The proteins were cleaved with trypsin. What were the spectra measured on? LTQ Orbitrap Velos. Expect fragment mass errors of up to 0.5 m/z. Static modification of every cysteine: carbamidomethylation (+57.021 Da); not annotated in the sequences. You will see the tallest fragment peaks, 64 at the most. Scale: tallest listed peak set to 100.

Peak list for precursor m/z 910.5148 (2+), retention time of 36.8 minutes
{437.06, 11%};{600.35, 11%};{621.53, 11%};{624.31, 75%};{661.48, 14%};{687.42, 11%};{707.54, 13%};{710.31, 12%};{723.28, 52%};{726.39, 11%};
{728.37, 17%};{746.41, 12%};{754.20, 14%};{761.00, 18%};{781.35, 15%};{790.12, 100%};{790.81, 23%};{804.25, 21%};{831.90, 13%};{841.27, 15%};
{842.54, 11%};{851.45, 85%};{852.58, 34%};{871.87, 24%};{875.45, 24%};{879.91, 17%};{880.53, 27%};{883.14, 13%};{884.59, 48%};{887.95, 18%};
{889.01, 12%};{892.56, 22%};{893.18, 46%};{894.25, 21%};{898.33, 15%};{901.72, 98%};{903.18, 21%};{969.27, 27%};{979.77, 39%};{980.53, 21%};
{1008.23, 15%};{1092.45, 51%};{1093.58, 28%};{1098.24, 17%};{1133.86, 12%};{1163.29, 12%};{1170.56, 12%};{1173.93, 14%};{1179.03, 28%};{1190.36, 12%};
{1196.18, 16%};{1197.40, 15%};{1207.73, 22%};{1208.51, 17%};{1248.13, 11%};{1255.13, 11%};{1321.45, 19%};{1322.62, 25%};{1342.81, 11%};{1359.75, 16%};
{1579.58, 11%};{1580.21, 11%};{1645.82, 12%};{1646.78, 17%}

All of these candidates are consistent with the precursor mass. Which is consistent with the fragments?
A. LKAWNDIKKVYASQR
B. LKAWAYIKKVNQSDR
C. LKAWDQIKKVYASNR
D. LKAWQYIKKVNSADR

(A)
The counts of b and y ions that match are 15 for A, 5 for B, 7 for C and 6 for D.

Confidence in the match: high
Ions assigned:
- 624.31: y5
- 661.48: y11++
- 710.31: b6-H2O
- 723.28: y6
- 728.37: b6
- 790.12: y13++
- 841.27: b7
- 851.45: y7
- 852.58: y7 isotope
- 901.72: precursor-H2O++
- 979.77: y8
- 1092.45: y9
- 1093.58: y9 isotope
- 1207.73: y10
- 1321.45: y11
- 1342.81: b11-NH3
- 1359.75: b11
- 1645.82: b14